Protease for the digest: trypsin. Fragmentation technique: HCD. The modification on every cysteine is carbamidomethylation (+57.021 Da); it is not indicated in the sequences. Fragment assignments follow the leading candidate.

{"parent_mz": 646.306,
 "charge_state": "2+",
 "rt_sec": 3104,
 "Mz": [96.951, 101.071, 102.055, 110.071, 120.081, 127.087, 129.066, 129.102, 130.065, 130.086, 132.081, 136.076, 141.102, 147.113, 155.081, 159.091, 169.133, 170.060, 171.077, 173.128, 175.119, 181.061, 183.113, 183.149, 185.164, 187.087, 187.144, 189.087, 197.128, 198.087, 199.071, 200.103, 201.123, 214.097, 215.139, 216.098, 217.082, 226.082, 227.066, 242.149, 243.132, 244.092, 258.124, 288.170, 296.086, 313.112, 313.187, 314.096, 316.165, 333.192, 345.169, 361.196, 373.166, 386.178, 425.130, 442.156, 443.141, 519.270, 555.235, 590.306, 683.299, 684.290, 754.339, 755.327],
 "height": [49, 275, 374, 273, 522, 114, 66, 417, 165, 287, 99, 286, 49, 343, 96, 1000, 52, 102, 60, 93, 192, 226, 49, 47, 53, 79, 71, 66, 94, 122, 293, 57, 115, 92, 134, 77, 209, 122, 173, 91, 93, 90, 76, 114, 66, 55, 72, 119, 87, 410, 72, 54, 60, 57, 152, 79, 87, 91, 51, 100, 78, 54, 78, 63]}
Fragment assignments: 147.113 y1, 333.192 y2, 519.270 y3, 590.306 y4, 244.092 b2, 129.102 y1-H2O, 130.086 y1-NH3, 316.165 y2-NH3, 226.082 b2-H2O, 227.066 b2-NH3, 313.112 b3-H2O, 314.096 b3-NH3, 442.156 b4-H2O, 443.141 b4-NH3, 555.235 b5-H2O, 683.299 b6-H2O, 754.339 b7-H2O, 101.071 a1, 216.098 a2, 313.187 int(LQA), 386.178 int(QAW), 102.055 Imm-E, 159.091 Imm-W
Best hit: QDSELQAWWK via the M+1 peak
Conf.: very likely, 85%
Mods: none | Elemental formula: C59H83N15O18 | Calculated mass: 1289.6041 Da | Observed mass: 1290.597 Da (M+1 peak) | Stretches of unproven order: Q1-D2, S3-Q6